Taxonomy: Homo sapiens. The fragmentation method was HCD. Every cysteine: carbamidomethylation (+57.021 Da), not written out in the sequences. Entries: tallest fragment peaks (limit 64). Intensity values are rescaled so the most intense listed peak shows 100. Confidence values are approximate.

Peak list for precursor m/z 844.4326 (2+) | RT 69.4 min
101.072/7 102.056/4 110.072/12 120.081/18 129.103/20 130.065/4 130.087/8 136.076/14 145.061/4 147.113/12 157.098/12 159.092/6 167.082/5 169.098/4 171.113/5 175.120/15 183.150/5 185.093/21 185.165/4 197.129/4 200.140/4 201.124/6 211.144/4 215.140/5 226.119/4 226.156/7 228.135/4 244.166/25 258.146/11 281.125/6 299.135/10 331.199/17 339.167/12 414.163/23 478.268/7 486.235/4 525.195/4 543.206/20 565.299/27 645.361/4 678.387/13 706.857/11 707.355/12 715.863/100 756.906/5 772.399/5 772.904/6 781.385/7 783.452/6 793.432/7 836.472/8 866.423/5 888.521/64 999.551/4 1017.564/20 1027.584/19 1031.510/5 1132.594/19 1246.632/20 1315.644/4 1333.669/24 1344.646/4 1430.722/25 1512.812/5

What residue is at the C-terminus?
The residue is lysine (K).

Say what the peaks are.
102.06 imm(E), 120.08 imm(F), 129.10 y1-H2O, 130.09 y1-NH3, 145.06 b2, 147.11 y1, 157.10 int(PS-CO), 167.08 int(PS-H2O), 171.11 int(GL), 183.15 int(LP-CO), 185.09 int(PS), 201.12 int(LS), 211.14 int(LP), 226.16 y2-H2O, 244.17 y2, 258.15 b3, 281.13 int(PSN-H2O), 299.14 int(PSN), 331.20 y3, 414.16 int(PSND), 478.27 y4, 543.21 int(PSNDE), 565.30 y5, 645.36 int(PILSFS), 678.39 y6, 706.86 y13-H2O(2+), 707.36 y13-NH3(2+), 715.86 y13(2+), 772.40 y14(2+), 772.90 y14(2+)+i, 888.52 y8, 999.55 y9-H2O, 1017.56 y9, 1132.59 y10, 1246.63 y11, 1333.67 y12, 1430.72 y13

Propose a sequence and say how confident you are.
SGLPSNDEPILSFSPK [99%]

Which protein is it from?
Phosphatidylinositol 4-phosphate 3-kinase C2 domain-containing subunit alpha (PIK3C2A, O00443), residues 1399 to 1414.

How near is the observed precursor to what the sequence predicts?
From the calculated m/z, 844.4305, an error of +2.5 ppm follows.